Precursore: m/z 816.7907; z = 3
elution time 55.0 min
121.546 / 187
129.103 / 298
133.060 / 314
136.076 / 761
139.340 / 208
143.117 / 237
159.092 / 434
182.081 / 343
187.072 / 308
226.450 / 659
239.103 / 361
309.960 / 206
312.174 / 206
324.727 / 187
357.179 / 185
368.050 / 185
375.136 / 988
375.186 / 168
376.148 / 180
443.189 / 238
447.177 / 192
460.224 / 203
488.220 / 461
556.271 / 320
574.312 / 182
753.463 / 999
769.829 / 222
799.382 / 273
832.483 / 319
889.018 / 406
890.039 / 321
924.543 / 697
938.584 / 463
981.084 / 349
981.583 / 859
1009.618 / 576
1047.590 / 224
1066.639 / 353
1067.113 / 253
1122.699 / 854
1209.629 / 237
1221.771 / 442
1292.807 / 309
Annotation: 753.463 y7; 938.584 y9 +GK; 1009.618 y10 +A; 1122.699 y11 +L; 1221.771 y12 +V; 1292.807 y13 +A; 832.483 y17²⁺; 889.018 y18²⁺ +I; 924.543 y19²⁺ +A; 981.084 y20²⁺ +L; 187.072 b2 +DA; 375.136 b4 +MG; 488.220 b5 +I; 460.224 a5
Candidates:
- DAMGILAIDNAAAVLAGKPALTPVR, probability 99%
Chemical formula: C108H186N30O32S | Mass error: -2.8 ppm | Explained intensity: 46% | Bond coverage: 12 of 24 | Neutral mass: 2447.350 Da | Order not shown by the fragments: D1-A2, M3-G4, D9-A12, G17-K18, P19-R25

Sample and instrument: The study examines the function of DivIVA-domain proteins of Mycobacterium smegmatis, here the interaction partners of Msm5083 in lipid biogenesis. Anti-FLAG immunoprecipitates from a strain expressing 3XFLAG-tagged Msm5083 and from a control strain carrying the empty 3XFLAG vector, both grown 12 h, were compared in four biological replicates each. Conditions of this sample: organism: Mycobacterium smegmatis; material: cell lysate immunoprecipitate; treatment: anti-FLAG pull-down; time: 12 h growth. The digestion used trypsin. Note that the data were acquired on orbitrap with HCD fragmentation.